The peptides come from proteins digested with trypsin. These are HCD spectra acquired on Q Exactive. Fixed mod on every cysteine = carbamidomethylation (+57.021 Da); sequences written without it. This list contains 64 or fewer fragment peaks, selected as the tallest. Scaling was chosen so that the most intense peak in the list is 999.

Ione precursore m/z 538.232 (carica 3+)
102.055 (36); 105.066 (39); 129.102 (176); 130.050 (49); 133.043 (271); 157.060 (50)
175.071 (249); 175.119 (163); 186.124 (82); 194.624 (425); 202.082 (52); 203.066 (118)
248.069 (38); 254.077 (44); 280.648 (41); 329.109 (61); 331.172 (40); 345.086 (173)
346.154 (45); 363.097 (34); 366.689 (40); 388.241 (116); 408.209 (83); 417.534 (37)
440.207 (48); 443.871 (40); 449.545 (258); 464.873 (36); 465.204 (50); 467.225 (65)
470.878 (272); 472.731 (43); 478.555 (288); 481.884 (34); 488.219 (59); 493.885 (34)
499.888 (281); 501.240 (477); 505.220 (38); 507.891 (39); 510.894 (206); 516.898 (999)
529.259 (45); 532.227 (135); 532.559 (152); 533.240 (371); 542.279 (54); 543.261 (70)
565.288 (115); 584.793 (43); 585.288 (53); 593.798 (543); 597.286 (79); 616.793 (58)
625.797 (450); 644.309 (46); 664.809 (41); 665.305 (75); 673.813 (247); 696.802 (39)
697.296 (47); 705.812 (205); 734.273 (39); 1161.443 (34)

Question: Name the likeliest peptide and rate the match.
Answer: DSCGKGEM[+15.9949]ATGN[+0.9840]GRR (secure)

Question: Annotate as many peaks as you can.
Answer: parent-CH4SO+++ at 516.90, y_12-CH4SO++ at 593.80, y_10-CH4SO++ at 501.24, y_12++ at 625.80, y_3++ at 194.62, y_10++ at 533.24, y_14+++ at 499.89, y_13+++ at 470.88, Imm-C(cam) at 133.04, a_2+ at 175.07, y_13-CH4SO++ at 673.81, y_13++ at 705.81, b_3-H2O+ at 345.09, y_1+ at 175.12, parent-NH3+++ at 532.56, parent-H2O+++ at 532.23, b_2+ at 203.07, y_3+ at 388.24, y_11-CH4SO++ at 565.29, y_8-CH4SO++ at 408.21, y_11++ at 597.29, y_5-NH3+ at 543.26, y_12-H2O++ at 616.79, y_8++ at 440.21, y_13-NH3++ at 697.30, y_6-NH3+ at 644.31, int CGK at 346.15, y_5++ at 280.65, y_7++ at 366.69, y_6++ at 331.17, b_7+ at 734.27, y_13-H2O++ at 696.80, y_12+++ at 417.53, Imm-E at 102.06, b_3+ at 363.10, b_12-CH4SO+ at 1161.44